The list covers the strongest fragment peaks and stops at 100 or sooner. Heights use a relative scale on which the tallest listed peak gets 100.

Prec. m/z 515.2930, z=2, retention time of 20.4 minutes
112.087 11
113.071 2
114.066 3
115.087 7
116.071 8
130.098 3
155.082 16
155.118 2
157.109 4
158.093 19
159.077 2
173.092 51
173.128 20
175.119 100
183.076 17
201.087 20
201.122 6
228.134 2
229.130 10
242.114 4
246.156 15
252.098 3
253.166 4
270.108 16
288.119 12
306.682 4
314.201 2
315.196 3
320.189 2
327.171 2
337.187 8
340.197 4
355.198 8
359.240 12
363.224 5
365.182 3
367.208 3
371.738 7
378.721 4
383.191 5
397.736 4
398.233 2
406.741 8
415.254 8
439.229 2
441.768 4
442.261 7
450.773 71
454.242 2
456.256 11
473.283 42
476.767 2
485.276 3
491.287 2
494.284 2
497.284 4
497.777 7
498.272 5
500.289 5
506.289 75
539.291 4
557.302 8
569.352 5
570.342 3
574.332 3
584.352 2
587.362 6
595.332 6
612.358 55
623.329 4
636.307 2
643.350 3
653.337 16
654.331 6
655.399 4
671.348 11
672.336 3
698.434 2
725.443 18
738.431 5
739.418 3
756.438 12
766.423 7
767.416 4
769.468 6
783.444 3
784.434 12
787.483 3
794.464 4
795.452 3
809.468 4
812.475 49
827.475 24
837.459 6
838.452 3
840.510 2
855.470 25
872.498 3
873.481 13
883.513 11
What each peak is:
* 175.119 = y1
* 246.156 = y2
* 359.240 = y3
* 473.283 = y4
* 315.196 = y5++
* 371.738 = y6++
* 415.254 = y7++
* 450.773 = y8++
* 201.087 = b2
* 288.119 = b3
* 557.302 = b5
* 671.348 = b6
* 784.434 = b7
* 855.470 = b8
* 157.109 = y1-H2O
* 158.093 = y1-NH3
* 229.130 = y2-NH3
* 456.256 = y4-NH3
* 612.358 = y5-NH3
* 306.682 = y5-NH3++
* 725.443 = y6-NH3
* 363.224 = y6-NH3++
* 812.475 = y7-NH3
* 406.741 = y7-NH3++
* 883.513 = y8-NH3
* 441.768 = y8-H2O++
* 442.261 = y8-NH3++
* 183.076 = b2-H2O
* 270.108 = b3-H2O
* 383.191 = b4-H2O
* 539.291 = b5-H2O
* 653.337 = b6-H2O
* 327.171 = b6-H2O++
* 766.423 = b7-H2O
* 837.459 = b8-H2O
* 173.092 = a2
* 643.350 = a6
* 756.438 = a7
* 827.475 = a8
* 506.289 = p-H2O++
* 159.077 = int(AS)
* 173.128 = int(SI-CO)
* 201.122 = int(SI)
* 228.134 = int(NL)
* 112.087 = R-NH3 immonium
Best hit: EASIRNLAR, probability 0.99
Modifications: none
Calculated mass: 1028.5727 Da
Explained intensity: 78%
Neutral mass: 1028.571 Da
Residues the ladder does not order: none

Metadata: Sample details: run type: standard. Fragmentation by HCD. These are synthetic peptides, not a digest.